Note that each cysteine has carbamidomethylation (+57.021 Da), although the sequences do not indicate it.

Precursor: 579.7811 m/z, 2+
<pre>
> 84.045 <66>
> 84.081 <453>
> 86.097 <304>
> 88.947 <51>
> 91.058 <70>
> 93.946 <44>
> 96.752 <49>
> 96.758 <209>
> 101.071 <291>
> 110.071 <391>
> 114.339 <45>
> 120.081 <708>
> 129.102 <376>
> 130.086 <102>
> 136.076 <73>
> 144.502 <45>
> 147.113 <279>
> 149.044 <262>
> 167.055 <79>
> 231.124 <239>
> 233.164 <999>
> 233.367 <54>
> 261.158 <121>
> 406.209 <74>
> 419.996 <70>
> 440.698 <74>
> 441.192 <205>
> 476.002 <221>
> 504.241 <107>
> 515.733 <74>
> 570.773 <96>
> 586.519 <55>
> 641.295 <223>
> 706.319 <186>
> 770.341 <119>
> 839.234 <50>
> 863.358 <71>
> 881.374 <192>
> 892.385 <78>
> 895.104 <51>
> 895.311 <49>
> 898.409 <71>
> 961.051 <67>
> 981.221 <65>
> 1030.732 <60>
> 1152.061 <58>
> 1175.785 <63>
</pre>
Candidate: FIQEHGANDK, probability 99%
Molecular formula: C50H75N15O17; Intensity explained: 67%; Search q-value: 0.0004; Protein match: AH domain-containing protein (TRIADDRAFT_2519, B3RR81); Observed mass: 1157.548 Da; Order taken from the database: F1-I2, G6-D9
Fragment matches:
ion	m/z
E-H2O immonium	84.045
K-NH3 immonium	84.081
L/I immonium	86.097
Q immonium	101.071
H immonium	110.071
F immonium	120.081
y1-H2O	129.102
y1-NH3	130.086
y1	147.113
a2	233.164
b2	261.158
b8-NH3²⁺	440.698
y8-NH3²⁺	441.192
y5	504.241
p-H2O²⁺	570.773
y6	641.295
y7	770.341
y8-NH3	881.374
y8	898.409

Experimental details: This sample is of Trichoplax sp. H2 origin. The sample: material: whole animals. Protease: trypsin. Instrument and fragmentation method: Q Exactive, HCD.